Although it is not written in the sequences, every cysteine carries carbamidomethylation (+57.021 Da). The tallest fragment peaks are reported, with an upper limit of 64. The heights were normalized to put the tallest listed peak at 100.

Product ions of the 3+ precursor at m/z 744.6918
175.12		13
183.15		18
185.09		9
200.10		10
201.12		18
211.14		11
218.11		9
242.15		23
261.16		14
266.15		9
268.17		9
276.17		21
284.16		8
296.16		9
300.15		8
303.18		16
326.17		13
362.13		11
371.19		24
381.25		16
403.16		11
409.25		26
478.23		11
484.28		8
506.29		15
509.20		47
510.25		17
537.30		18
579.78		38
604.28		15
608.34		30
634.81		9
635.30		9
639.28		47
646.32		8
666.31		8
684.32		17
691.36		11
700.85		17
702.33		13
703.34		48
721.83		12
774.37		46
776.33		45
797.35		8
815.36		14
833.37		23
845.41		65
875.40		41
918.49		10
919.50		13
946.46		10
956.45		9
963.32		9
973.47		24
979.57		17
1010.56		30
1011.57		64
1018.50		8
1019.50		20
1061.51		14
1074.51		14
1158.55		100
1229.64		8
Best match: PLDSTSTMLQPSVVGDEHYR - very high, 99%
Elemental formula: C95H150N26O34S
Calculated mass: 2231.0528 Da
Precursor error: +0.3 ppm
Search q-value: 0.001
Observed mass: 2231.054 Da
Termini: one end was not made by the enzyme
Peak assignments: y1 = 175.12 | y4 = 604.28 | y6 = 776.33 | y7 = 875.40 | y9 = 1061.51 | y10 = 1158.55 | y10++ = 579.78 | b2 = 211.14 | b3 = 326.17 | b7 = 702.33 | b8 = 833.37 | b9 = 946.46 | b10 = 1074.51 | y11-H2O++ = 634.81 | y11-NH3++ = 635.30 | b7-H2O = 684.32 | b8-H2O = 815.36 | a2 = 183.15 | internal-PSV-H2O = 266.15 | internal-PSV = 284.16 | internal-VVGD = 371.19

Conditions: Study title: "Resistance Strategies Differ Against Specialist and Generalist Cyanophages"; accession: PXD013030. Sample conditions: organism: Synechococcus; treatment: cyanophage infection. The digest was prepared with trypsin. Instrument: Q Exactive, HCD.